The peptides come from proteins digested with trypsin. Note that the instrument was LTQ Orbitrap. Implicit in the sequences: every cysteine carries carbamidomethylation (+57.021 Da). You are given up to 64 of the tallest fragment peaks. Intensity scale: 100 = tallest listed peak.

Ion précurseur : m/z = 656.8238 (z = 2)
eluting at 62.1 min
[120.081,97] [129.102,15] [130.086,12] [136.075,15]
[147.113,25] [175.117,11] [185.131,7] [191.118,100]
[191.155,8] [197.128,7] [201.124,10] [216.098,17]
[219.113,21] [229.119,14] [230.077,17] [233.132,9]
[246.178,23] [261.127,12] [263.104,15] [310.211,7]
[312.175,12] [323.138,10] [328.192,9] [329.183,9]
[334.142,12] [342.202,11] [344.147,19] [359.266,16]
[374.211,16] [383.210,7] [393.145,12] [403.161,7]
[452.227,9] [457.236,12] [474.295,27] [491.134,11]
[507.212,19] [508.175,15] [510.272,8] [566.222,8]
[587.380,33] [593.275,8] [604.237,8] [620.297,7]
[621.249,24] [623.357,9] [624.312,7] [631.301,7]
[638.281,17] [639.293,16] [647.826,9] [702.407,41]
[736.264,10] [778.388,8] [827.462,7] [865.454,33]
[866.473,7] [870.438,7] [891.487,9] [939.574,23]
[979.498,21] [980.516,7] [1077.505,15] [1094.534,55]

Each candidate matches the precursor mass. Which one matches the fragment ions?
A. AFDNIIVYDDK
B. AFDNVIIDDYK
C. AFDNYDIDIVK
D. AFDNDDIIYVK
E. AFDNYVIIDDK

C.

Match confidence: 0.99
Identified fragments: y1 (147.113) | y2 (246.178) | y3 (359.266) | y4 (474.295) | y5 (587.380) | y6 (702.407) | y7 (865.454) | y8 (979.498) | y9 (1094.534) | b2 (219.113) | b3 (334.142) | y1-H2O (129.102) | y1-NH3 (130.086) | y9-NH3 (1077.505) | a2 (191.118) | prec-H2O^2+ (647.826) | internal-DI-CO (201.124) | internal-DI (229.119) | internal-DN (230.077) | internal-FD (263.104) | internal-IDI (342.202) | internal-DID (344.147) | internal-YDID (507.212) | imm. F (120.081) | imm. Y (136.075)